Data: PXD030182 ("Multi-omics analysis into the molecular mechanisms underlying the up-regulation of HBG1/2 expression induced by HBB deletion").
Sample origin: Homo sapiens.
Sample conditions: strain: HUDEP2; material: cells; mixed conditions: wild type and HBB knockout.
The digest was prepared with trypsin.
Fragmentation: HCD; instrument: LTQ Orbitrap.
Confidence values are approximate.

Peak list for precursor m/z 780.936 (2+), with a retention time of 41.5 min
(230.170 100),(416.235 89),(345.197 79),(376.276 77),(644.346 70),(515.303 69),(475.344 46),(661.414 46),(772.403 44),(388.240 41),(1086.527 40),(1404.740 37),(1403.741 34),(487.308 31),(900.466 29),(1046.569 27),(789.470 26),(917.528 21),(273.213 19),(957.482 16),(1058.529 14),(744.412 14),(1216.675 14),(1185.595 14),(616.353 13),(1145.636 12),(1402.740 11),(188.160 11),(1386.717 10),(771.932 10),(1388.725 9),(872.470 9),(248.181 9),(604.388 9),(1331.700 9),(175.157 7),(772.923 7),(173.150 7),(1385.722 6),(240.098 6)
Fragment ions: 230.170 is intact tag, 416.235 is b2, 345.197 is b1, 376.276 is y1, 644.346 is b4, 515.303 is b3, 475.344 is y2, 661.414 is y4, 772.403 is b5, 388.240 is a2, 1086.527 is b8, 487.308 is a3, 900.466 is b6, 1046.569 is y7, 789.470 is y5, 917.528 is y6, 957.482 is b7, 1058.529 is a8, 744.412 is a5, 1216.675 is y9, 1185.595 is b9, 616.353 is a4, 1145.636 is y8, 771.932 is precursor-H2O++, 872.470 is a6, 604.388 is y3
Shortlist:
* (+229.16)-DAVEQQGEVK(+229.16) [firm, 99%]
Modifications: a TMT 6/10/11-plex tag on the N-terminus and a TMT 6/10/11-plex tag on K10
Calculated mass: 1559.8561 Da
Bond coverage: 9 of 9
Taxon: Homo sapiens